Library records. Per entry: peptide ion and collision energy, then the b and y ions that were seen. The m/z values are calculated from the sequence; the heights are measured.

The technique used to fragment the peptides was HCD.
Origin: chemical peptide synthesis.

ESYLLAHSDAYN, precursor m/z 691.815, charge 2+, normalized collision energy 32
133.061 : 79 = y1
217.082 : 30 = b2
296.124 : 16 = y2
380.145 : 40 = b3
493.229 : 13 = b4
706.279 : 15 = y6
814.409 : 17 = b7
890.400 : 15 = y8
1003.484 : 21 = y9
1016.468 : 56 = b9
1087.505 : 100 = b10
1250.569 : 15 = b11

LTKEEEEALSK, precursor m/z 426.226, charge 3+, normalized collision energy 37
147.113 : 38 = y1
215.139 : 6 = b2
234.145 : 100 = y2
343.234 : 1 = b3
347.229 : 34 = y3
418.266 : 31 = y4
472.277 : 4 = b4
531.769 : 6 = y9++
547.309 : 11 = y5
601.319 : 2 = b5
676.351 : 6 = y6
730.362 : 2 = b6
805.394 : 8 = y7
934.436 : 16 = y8

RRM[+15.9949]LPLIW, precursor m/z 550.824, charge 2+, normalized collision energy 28
205.097 : 55 = y1
318.181 : 24 = y2
392.237 : 24 = b6++
448.779 : 100 = b7++
460.245 : 4 = b3
528.318 : 21 = y4
573.329 : 16 = b4
641.402 : 8 = y5
896.550 : 4 = b7

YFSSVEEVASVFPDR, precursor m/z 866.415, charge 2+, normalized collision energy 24
175.119 : 9 = y1
290.146 : 3 = y2
311.139 : 35 = b2
387.199 : 76 = y3
398.171 : 18 = b3
485.203 : 6 = b4
534.267 : 100 = y4
584.271 : 11 = b5
633.336 : 19 = y5
711.349 : 3 = y13++
713.314 : 7 = b6
720.367 : 64 = y6
784.883 : 2 = y14++
791.405 : 86 = y7
842.357 : 11 = b7
890.473 : 37 = y8
941.425 : 15 = b8
1012.462 : 13 = b9
1019.516 : 39 = y9
1099.494 : 4 = b10
1148.558 : 91 = y10
1198.563 : 4 = b11
1247.627 : 19 = y11
1334.659 : 19 = y12
1345.631 : 5 = b12
1421.691 : 47 = y13
1568.759 : 1 = y14